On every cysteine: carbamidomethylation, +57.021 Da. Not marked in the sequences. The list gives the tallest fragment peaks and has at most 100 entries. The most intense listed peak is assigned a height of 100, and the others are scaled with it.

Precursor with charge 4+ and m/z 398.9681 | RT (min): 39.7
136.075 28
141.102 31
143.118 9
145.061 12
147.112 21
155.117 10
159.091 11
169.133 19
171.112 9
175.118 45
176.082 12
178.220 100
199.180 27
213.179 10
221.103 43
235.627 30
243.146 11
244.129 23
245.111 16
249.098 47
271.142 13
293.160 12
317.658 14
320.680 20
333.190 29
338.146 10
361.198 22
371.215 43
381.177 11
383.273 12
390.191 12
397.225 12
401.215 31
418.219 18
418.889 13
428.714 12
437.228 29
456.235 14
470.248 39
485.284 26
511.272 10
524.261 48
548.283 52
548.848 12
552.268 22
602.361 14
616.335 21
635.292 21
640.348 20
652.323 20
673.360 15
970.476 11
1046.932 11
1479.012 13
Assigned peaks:
175.118  y1+
333.190  y3+
470.248  y4+
235.627  y4++
640.348  y6+
320.680  y6++
428.714  y8++
970.476  y9+
437.228  y11+++
456.235  y12+++
199.180  a2+
Potential peptides:
#1 LLGPK[GG]NSEGLHSAR | 0.99
Chemical formula: C67H113N23O22
Error: +0.2 ppm
Taxon: Homo sapiens
Measured neutral mass: 1591.843 Da

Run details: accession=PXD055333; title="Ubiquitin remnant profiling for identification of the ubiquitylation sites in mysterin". The sample was prepared from Homo sapiens. The sample: strain: HEK293T; material: cells; genotype: mysterin wild type overexpression; extract: K-ε-GG ubiquitin remnant peptide enrichment. The protein sample was treated with trypsin for digestion. The peptide ions were fragmented by HCD; the mass spectrometer was Orbitrap Fusion Lumos.